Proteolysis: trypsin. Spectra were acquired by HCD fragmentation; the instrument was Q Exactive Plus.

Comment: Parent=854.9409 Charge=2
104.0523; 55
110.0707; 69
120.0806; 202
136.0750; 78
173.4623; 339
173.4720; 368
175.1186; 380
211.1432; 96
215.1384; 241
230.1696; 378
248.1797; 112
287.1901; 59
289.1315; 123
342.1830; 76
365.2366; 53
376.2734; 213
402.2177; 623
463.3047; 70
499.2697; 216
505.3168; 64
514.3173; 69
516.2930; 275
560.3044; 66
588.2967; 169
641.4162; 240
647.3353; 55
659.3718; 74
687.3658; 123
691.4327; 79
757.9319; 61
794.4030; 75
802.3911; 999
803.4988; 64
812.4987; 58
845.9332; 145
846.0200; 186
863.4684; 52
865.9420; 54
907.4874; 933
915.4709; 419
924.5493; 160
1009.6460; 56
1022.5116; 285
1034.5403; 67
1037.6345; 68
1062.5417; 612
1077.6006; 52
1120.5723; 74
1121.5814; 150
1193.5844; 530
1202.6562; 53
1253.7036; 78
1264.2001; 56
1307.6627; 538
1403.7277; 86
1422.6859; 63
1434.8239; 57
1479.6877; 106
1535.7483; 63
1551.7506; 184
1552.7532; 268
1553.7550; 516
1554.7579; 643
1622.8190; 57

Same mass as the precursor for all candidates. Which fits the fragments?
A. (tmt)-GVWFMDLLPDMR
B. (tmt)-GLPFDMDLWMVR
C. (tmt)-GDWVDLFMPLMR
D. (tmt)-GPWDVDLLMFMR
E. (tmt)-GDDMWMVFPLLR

The answer is C.

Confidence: 0.99
Marked peaks: b5 802.3911 | y7 907.4874 | b2 402.2177 | b7 1062.5417 | y10 1307.6627 | b8 1193.5844 | b6 915.4709 | y1 175.1186 | cleaved tag 230.1696 | y8 1022.5116 | y4 516.2930 | y4-NH3 499.2697 | imm. F 120.0806 | b3 588.2967 | y9 1121.5814 | parent-H2O++ 845.9332 | y2-NH3 289.1315 | b4 687.3658 | internal PL 211.1432 | b10 1403.7277 | internal MPL 342.1830 | y6 794.4030 | a4 659.3718 | a3 560.3044 | y11 1422.6859 | b1 287.1901 | y5 647.3353 | imm. M 104.0523